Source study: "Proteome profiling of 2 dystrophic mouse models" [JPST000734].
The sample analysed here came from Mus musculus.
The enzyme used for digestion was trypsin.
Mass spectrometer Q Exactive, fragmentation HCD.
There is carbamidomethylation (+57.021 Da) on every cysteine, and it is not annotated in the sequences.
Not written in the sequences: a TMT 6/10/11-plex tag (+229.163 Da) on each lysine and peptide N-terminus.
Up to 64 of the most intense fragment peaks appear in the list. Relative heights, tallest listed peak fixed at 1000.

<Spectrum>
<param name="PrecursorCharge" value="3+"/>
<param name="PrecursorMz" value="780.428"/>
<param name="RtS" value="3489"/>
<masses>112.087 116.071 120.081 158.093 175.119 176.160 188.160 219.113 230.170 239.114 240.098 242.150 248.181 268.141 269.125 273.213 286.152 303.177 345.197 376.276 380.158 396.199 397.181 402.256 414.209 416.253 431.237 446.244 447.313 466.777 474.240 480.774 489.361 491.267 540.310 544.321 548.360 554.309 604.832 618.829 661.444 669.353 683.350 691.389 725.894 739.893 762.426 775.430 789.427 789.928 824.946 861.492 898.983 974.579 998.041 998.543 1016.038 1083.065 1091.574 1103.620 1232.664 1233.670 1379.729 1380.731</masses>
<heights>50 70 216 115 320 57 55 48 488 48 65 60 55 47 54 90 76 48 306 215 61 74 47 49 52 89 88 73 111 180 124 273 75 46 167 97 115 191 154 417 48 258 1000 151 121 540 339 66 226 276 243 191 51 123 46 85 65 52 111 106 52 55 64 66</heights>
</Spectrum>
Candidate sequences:
1. DEKEFEELVAFIQQR: 99%
Chemical formula: C100[13C]8H169N23[15N]2O32; Cleavages seen: 14 of 14; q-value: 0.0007; Source protein: Titin (Ttn, A2ASS6); Protein positions: 9523-9537; Protein's organism: Mus musculus; Observed mass: 2338.262 Da; Stretches of unproven order: none
Assignments: R-NH3 immonium 112.087, F immonium 120.081, y1-NH3 158.093, y1 175.119, internal AF 219.113, cleaved tag 230.170, internal IQ 242.150, y2-NH3 286.152, y2 303.177, b1 345.197, y3-NH3 414.209, b3²⁺ 416.253, y3 431.237, a2 446.244, b2 474.240, b4²⁺ 480.774, y4 544.321, b5²⁺ 554.309, b6²⁺ 618.829, b7²⁺ 683.350, y5 691.389, b8²⁺ 739.893, y6 762.426, b9²⁺ 789.427, b9²⁺+i 789.928, b10²⁺ 824.946, y7 861.492, y8 974.579, y14²⁺ 998.041, y14²⁺+i 998.543, y9 1103.620, y10 1232.664, y10+i 1233.670, y11 1379.729, y11+i 1380.731